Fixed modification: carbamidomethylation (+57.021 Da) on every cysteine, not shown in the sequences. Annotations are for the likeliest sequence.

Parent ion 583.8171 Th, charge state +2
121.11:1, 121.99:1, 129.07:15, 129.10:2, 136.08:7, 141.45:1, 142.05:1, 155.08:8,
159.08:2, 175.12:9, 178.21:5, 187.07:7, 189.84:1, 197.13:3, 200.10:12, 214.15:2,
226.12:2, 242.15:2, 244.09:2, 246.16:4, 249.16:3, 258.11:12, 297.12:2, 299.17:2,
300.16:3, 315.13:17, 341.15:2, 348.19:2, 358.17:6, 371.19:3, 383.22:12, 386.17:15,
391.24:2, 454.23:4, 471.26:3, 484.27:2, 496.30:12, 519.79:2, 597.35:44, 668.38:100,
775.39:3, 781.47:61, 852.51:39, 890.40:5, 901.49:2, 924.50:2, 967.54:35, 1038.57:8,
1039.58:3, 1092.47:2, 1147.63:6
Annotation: 175.12 [y1], 246.16 [y2], 383.22 [y3], 496.30 [y4], 597.35 [y5], 668.38 [y6], 781.47 [y7], 391.24 [y7^2], 852.51 [y8], 967.54 [y9], 484.27 [y9^2], 1038.57 [y10], 519.79 [y10^2], 129.07 [b2], 200.10 [b3], 315.13 [b4], 386.17 [b5], 297.12 [b4-H2O], 358.17 [a5], 159.08 [internal-AD-CO], 187.07 [internal-AD], 258.11 [internal-AAD], 300.16 [internal-DAL], 371.19 [internal-ADAL]
Candidates, best first:
  GAADALATLHAR | 99%
Modifications: none | Chemical formula: C49H83N17O16 | Theoretical neutral mass: 1165.6204 Da | Error: -0.6 ppm | Backbone bonds with an ion: 10 of 11 | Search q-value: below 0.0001 | Protein: Prominin-like protein (LOC113494864, A0A7E5VLF8) | Measured neutral mass: 1165.620 Da | Order taken from the database: G1-A2

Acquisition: Species listed for the study: Spodoptera frugiperda and Trichoplusia ni. Conditions of this sample: strain: High Five; material: cells; extract: tryptic peptides, high pH reversed-phase prefractionated; method: MaxQuant Andromeda peak list, HCD FTMS. The peptides result from digestion with trypsin. Charge deconvolution was applied to those fragments whose charge was readable.